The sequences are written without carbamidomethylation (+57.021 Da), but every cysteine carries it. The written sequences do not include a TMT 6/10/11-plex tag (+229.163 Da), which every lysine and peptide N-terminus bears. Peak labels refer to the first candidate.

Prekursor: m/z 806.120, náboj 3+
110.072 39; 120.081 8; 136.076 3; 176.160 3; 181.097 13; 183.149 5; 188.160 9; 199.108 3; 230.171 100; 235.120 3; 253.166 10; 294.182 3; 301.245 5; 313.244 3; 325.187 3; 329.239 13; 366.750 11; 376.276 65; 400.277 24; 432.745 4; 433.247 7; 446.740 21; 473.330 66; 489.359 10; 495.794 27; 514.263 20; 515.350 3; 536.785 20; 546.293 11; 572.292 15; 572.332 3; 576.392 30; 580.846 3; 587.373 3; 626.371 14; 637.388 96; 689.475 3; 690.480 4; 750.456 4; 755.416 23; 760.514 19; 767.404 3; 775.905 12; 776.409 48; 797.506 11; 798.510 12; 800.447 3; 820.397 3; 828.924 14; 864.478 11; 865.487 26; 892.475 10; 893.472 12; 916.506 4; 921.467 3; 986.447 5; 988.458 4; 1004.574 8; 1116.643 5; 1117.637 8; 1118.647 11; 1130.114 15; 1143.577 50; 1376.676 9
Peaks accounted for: 376.28 y1 +K | 489.36 y2 +I | 576.39 y3 +S | 689.48 y4 +I | 760.51 y5 +A | 1004.57 y7 +ED | 580.85 y8++ +R | 637.39 y9++ +L | 750.46 b2 +M[Dioxidation]K | 865.49 b3 +D | 433.25 b3++ | 1143.58 b5 +YD | 572.29 b5++ | 828.92 b9++ | 572.33 y8-NH3++ | 800.45 precursor-NH3+++ | 514.26 internal DLRE | 136.08 Y immonium | 230.17 intact tag
Rank 1: M[Dioxidation]KDYDLREDAISIK
Conf.: 0.90
Mods: dioxidation on M1; Molecular formula: C97[13C]12H181N22[15N]3O33S; Theoretical neutral mass: 2415.3288 Da; Cleavages seen: 10 of 13; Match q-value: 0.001; From protein: Nebulin (Neb, A0A571BF58); Position in protein: 3977-3990; Species: Mus musculus; Residues whose order the peaks leave open: M1-K2, Y4-D5, E8-D9

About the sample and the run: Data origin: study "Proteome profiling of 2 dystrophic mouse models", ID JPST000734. Sample organism: Mus musculus. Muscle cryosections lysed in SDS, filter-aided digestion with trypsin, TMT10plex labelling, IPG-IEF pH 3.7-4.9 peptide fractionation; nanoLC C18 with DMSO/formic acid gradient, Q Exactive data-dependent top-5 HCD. Sample conditions: strain: C57BL/6 background; material: tibialis anterior muscle; health: mixed: healthy and Duchenne muscular dystrophy models; time: 80 weeks of age; multiplexed genotypes: wild type, mdx, mdx52 (3 mice each); fraction: IEF fraction 64. Proteins were proteolysed with trypsin. Tandem mass spectra were obtained on Q Exactive by means of HCD fragmentation.